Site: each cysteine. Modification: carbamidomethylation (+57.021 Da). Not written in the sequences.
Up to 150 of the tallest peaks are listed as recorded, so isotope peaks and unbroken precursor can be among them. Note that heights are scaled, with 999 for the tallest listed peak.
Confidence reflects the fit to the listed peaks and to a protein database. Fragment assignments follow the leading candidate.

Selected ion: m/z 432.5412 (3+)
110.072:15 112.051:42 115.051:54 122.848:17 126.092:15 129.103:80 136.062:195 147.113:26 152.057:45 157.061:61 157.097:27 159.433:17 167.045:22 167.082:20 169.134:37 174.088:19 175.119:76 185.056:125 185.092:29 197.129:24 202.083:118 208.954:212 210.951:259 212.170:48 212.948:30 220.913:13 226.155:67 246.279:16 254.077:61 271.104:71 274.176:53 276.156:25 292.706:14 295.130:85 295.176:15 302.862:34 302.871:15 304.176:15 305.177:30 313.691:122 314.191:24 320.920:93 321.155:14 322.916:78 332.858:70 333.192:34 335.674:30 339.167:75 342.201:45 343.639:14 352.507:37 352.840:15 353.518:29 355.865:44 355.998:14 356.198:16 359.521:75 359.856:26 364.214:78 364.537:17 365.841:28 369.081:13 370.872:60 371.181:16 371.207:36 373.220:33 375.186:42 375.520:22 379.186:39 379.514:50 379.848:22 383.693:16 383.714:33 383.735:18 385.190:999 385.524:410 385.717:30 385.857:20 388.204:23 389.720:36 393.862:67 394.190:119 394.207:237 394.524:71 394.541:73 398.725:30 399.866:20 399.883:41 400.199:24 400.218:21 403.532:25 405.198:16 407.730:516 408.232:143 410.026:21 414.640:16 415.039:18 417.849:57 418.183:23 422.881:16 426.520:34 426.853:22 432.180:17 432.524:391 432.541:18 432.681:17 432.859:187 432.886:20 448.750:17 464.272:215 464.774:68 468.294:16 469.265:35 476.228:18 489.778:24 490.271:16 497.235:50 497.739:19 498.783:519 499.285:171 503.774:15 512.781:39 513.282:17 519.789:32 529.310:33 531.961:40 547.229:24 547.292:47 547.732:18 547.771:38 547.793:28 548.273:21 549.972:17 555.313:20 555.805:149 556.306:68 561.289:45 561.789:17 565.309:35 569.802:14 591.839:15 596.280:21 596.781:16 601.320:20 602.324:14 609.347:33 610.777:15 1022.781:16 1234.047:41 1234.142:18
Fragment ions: y(1) +R 175.119 | y(3) +PT 373.220 | y(5)^2 +PR 313.691 | y(6)^2 +T 364.214 | y(7)^2 +S 407.730 | y(8)^2 +L 464.272 | y(9)^2 +S(+79.97) 547.771 | y(10)^3 +N 403.532 | b(2) +SN 202.083 | b(3) +S(+79.97) 369.081 | y(5)-NH3 609.347 | y(5)-NH3^2 305.177 | y(7)-H2O^2 398.725 | y(9)-H3PO4^2 498.783 | y(10)-H3PO4^2 555.805 | y(10)-NH3^2 596.280 | b(2)-NH3 185.056 | b(3)-H3PO4 271.104 | a(2) 174.088 | parent-H3PO4^3 399.883 | parent^3 432.541 | y(5)^2 13C 314.191 | parent-H3PO4^3 13C 400.218 | y(7)^2 13C 408.232 | y(8)^2 13C 464.774 | y(9)-H3PO4^2 13C 499.285 | y(9)^2 13C 548.273 | y(10)-H3PO4^2 13C 556.306 | y(10)-NH3^2 13C 596.781
Best candidate: SNS(+79.97)LSTPRPTR
Match probability: 99%
Alternatives: none close
Modifications: phosphorylation on S3
Precursor mass error: -1.0 ppm
Backbone bonds with an ion: 8 of 10
Organism: Homo sapiens
Precursor neutral mass: 1294.602 Da
Order not shown by the fragments: P7-R8, P9-T10

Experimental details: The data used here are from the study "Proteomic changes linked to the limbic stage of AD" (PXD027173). This sample is of Homo sapiens origin. The protease used was trypsin. The measurements used Q Exactive HF as the mass spectrometer and HCD for fragmentation.